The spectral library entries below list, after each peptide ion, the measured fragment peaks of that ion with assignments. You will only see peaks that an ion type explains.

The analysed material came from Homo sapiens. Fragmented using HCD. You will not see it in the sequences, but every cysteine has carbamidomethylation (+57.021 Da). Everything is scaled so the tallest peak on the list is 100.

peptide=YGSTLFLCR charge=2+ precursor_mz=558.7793
[
- (136.076, 100) <immonium Y>
- (86.097, 93) <immonium L/I>
- (595.302, 62) <y4>
- (708.384, 38) <y5>
- (221.091, 31) <b2>
- (953.487, 31) <y8>
- (120.081, 27) <immonium F>
- (448.233, 24) <y3>
- (896.467, 24) <y7>
- (809.434, 20) <y6>
- (175.119, 18) <y1>
- (193.097, 14) <a2>
- (335.149, 12) <y2>
- (318.123, 7) <y2-NH3>
- (290.113, 7) <b3-H2O>
- (308.124, 6) <b3>
- (187.144, 5) <TL-CO internal>
- (215.140, 3) <TL internal>
- (391.162, 3) <b4-H2O>
- (935.475, 3) <y8-H2O>
- (439.732, 3) <y7-H2O^2>
]
ID confidence: 99%

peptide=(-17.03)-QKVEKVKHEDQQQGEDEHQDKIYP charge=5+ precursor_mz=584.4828
[
- (279.133, 100) <y2>
- (602.818, 77) <b10^2>
- (666.848, 56) <b11^2>
- (240.133, 48) <b2>
- (730.877, 46) <b12^2>
- (339.201, 30) <b3>
- (695.408, 28) <b6>
- (665.795, 26) <y11^2>
- (444.901, 22) <b11^3>
- (487.588, 22) <b12^3>
- (402.214, 21) <b10^3>
- (468.244, 18) <b4>
- (471.775, 17) <b8-H2O^2>
- (722.355, 17) <b12-NH3^2>
- (321.191, 16) <b3-H2O>
- (658.336, 15) <b11-NH3^2>
- (545.306, 15) <b9^2>
- (721.321, 13) <y12-NH3^2>
- (677.397, 12) <b6-H2O>
- (222.123, 11) <b2-H2O>
- (596.340, 10) <b5>
- (257.123, 6) <QQ internal>
- (763.395, 5) <y6>
- (593.816, 5) <b10-H2O^2>
- (637.280, 5) <y10^2>
]
ID confidence: 99%

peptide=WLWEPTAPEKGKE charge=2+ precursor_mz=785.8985
[
- (956.504, 100) <y9>
- (272.175, 89) <a2>
- (159.091, 75) <immonium W>
- (300.170, 63) <b2>
- (687.368, 39) <y6>
- (316.128, 27) <WE internal>
- (1271.625, 26) <y11>
- (478.756, 25) <y9^2>
- (615.292, 22) <b4>
- (486.249, 21) <b3>
- (355.198, 19) <PEK internal>
- (1085.546, 18) <y10>
- (461.272, 14) <y4>
- (758.406, 12) <y7>
- (540.317, 11) <PEKGK internal>
- (636.315, 11) <y11^2>
- (288.133, 10) <WE-CO internal>
- (1067.537, 10) <y10-H2O>
- (938.497, 9) <y9-H2O>
- (298.116, 9) <WE-H2O internal>
- (624.338, 8) <PTAPEK internal>
- (777.386, 8) <prec-NH3^2>
- (333.176, 7) <y3>
- (227.102, 7) <EP internal>
- (429.211, 7) <LWE internal>
- (186.123, 7) <KG internal>
- (859.450, 6) <y8>
]
ID confidence: 99%

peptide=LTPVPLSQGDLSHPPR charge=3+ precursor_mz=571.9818
[
- (187.145, 100) <a2>
- (652.343, 80) <y12^2>
- (369.225, 28) <y3>
- (215.140, 27) <b2>
- (547.275, 20) <y10^2>
- (1093.547, 16) <y10>
- (197.129, 15) <b2-H2O>
- (183.150, 13) <PL-CO internal>
- (175.119, 11) <y1>
- (878.449, 8) <y8>
- (211.145, 8) <PL internal>
- (643.836, 7) <y12-NH3^2>
- (603.813, 6) <y11^2>
- (706.401, 6) <y6>
- (643.339, 5) <y12-H2O^2>
- (298.177, 5) <TPV internal>
- (506.285, 4) <y4>
- (1006.513, 4) <y9>
- (1206.625, 4) <y11>
- (701.875, 4) <y13^2>
- (294.181, 3) <b3-H2O>
- (598.287, 3) <PLSQGD internal>
- (593.317, 2) <y5>
- (338.182, 2) <LSH internal>
]
ID confidence: 99%

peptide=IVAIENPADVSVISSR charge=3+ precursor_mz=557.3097
[
- (648.366, 100) <y6>
- (862.461, 82) <y8>
- (462.266, 77) <y4>
- (640.367, 46) <b6>
- (185.164, 45) <a2>
- (561.334, 38) <y5>
- (747.436, 35) <y7>
- (349.182, 33) <y3>
- (213.159, 30) <b2>
- (284.124, 27) <PAD internal>
- (1030.547, 22) <y10>
- (284.196, 21) <b3>
- (923.480, 15) <b9>
- (175.119, 14) <y1>
- (623.338, 13) <b6-NH3>
- (187.107, 13) <VS internal>
- (212.102, 12) <NP internal>
- (526.323, 10) <b5>
- (398.167, 10) <NPAD internal>
- (159.113, 10) <VS-CO internal>
- (157.133, 9) <AI-CO internal>
- (933.494, 9) <y9>
- (428.213, 8) <AIEN internal>
- (185.129, 8) <AI internal>
- (515.781, 8) <y10^2>
- (383.191, 7) <PADV internal>
- (262.152, 7) <y2>
- (397.282, 7) <b4>
- (243.134, 6) <IE internal>
- (244.093, 6) <EN internal>
- (245.126, 6) <y2-NH3>
- (332.156, 6) <y3-NH3>
- (169.097, 6) <PA internal>
- (612.370, 5) <a6>
- (413.239, 5) <VAIE internal>
- (1144.602, 5) <y11>
]
ID confidence: 99%